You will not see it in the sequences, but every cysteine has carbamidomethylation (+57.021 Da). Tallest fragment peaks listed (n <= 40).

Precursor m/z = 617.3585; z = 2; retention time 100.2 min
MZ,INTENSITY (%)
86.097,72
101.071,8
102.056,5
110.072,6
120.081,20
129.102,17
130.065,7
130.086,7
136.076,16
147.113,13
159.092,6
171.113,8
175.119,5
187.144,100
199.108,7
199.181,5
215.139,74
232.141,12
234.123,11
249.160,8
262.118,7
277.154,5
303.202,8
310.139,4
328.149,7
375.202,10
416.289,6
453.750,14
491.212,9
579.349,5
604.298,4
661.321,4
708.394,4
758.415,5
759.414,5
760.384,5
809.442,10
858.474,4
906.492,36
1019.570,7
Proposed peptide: TIIPTEYLGVK
Conf.: confident, 99%
Other possibilities: none in contention
Modified residues: none | Precursor mass error: +0.7 ppm | Explained intensity: 79% | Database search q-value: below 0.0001 | Measured neutral mass: 1232.702 Da | Residues the ladder does not order: T1-I2, G9-V10
Peak identities: imm(L/I) (86.097) | imm(E) (102.056) | y1-H2O (129.102) | y1-NH3 (130.086) | imm(Y) (136.076) | y1 (147.113) | int LG (171.113) | a2 (187.144) | int PT (199.108) | b2 (215.139) | int YL-CO (249.160) | int YL (277.154) | y3 (303.202) | int PTE-H2O (310.139) | int PTE (328.149) | y4 (416.289) | y8++ (453.750) | int PTEY (491.212) | y5 (579.349) | int PTEYL (604.298) | int PTEYLG (661.321) | y6 (708.394) | y7 (809.442) | y8 (906.492) | y9 (1019.570)

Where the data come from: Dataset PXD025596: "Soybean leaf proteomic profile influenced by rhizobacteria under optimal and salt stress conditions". Sample: Glycine max. Proteolysis was carried out with trypsin. Measured on Q Exactive HF.